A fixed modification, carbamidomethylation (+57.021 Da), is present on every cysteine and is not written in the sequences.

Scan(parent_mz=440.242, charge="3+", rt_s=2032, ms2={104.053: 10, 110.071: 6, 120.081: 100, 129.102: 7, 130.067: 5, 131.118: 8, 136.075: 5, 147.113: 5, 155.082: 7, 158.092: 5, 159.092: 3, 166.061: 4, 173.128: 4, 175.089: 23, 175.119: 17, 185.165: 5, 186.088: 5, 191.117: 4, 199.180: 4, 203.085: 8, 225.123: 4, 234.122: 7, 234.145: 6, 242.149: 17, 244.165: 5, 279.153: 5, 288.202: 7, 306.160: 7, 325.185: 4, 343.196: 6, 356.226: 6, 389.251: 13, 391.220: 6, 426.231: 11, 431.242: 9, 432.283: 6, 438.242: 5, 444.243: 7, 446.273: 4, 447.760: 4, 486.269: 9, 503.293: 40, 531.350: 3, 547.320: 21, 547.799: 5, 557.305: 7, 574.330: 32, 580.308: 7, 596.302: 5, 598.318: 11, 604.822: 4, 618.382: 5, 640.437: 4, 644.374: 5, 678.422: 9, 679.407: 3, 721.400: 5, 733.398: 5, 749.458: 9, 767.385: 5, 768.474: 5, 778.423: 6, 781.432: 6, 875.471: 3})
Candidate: IQTTPGFANTLR
Match confidence: 0.99
Share of listed intensity explained: 56%
Bond coverage: 10 of 11
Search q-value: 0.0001
From protein: Phosphate carrier protein, mitochondrial (PSYICH_LOCUS10492, A0A9P0CVK1)
Protein's organism: Psylliodes chrysocephalus
Residues the ladder does not order: I1-Q2
Fragment annotation: 175.12 -> y1 +R; 288.20 -> y2 +L; 389.25 -> y3 +T; 503.29 -> y4 +N; 574.33 -> y5 +A; 721.40 -> y6 +F; 778.42 -> y7 +G; 875.47 -> y8 +P; 438.24 -> y8^2; 242.15 -> b2 +IQ; 343.20 -> b3 +T; 444.24 -> b4 +T; 598.32 -> b6 +PG; 158.09 -> y1-NH3; 486.27 -> y4-NH3; 557.31 -> y5-NH3; 279.15 -> y5-NH3^2; 225.12 -> b2-NH3; 325.19 -> b3-H2O; 426.23 -> b4-H2O; 580.31 -> b6-H2O; 155.08 -> int. PG; 186.09 -> int. AN; 120.08 -> imm(F)
Likely co-fragmented peptide: MAFVVVSK/2 at m/z 440.75, with 147.11 -> y1; 203.09 -> b2; 234.15 -> y2; 432.28 -> y4; 531.35 -> y5; 678.42 -> y6; 749.46 -> y7

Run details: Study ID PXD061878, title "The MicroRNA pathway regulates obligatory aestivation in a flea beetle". The material is from Psylliodes chrysocephalus. Sample conditions: material: whole body, adult females (pool of 4). Enzyme used for proteolysis: trypsin. How were the spectra acquired? On Q Exactive, using HCD.